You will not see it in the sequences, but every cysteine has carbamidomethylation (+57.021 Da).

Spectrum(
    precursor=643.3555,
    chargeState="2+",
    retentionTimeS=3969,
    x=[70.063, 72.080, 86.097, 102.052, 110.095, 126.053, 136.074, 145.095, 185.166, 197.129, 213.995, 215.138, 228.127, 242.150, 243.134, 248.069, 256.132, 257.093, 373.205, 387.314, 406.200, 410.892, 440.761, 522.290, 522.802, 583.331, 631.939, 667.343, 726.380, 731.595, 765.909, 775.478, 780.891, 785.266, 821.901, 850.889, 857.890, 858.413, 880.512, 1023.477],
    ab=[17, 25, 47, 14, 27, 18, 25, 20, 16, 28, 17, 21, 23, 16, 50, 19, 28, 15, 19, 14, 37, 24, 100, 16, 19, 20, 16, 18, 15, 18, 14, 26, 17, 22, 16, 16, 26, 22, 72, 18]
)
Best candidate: ELYPSLPLPEK
Conf.: fairly high, 90%
Elemental formula: C61H96N12O18
Theoretical neutral mass: 1284.6966 Da
Precursor mass error: -0.1 ppm
Explained intensity: 41%
Backbone bonds with an ion: 3 of 10
Residues whose order the peaks leave open: E1-L2, P4-L8, P9-K11
Peaks accounted for: 373.205 = y3, 880.512 = y8, 440.761 = y8++, 522.290 = y9++, 243.134 = b2, 406.200 = b3, 215.138 = a2, 70.063 = Imm-P, 86.097 = Imm-L/I, 136.074 = Imm-Y

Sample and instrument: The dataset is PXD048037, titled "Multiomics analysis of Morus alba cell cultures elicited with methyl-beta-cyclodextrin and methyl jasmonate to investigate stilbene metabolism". Organism(s): Morus alba. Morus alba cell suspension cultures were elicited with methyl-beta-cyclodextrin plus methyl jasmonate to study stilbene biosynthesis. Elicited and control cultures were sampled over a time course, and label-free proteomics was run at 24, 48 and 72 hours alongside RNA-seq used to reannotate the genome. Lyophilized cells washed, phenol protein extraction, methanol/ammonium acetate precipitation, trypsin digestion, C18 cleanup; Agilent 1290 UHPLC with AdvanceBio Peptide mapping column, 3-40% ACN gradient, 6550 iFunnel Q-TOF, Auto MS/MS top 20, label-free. Conditions of this sample: material: suspension culture cells; extract: total protein, phenol extraction, tryptic digest; treatment: control (unelicited); time: 72 h. Proteins were subjected to digestion with trypsin. Instrument: 6550 iFunnel Q-TOF LC/MS (fragmentation by CID).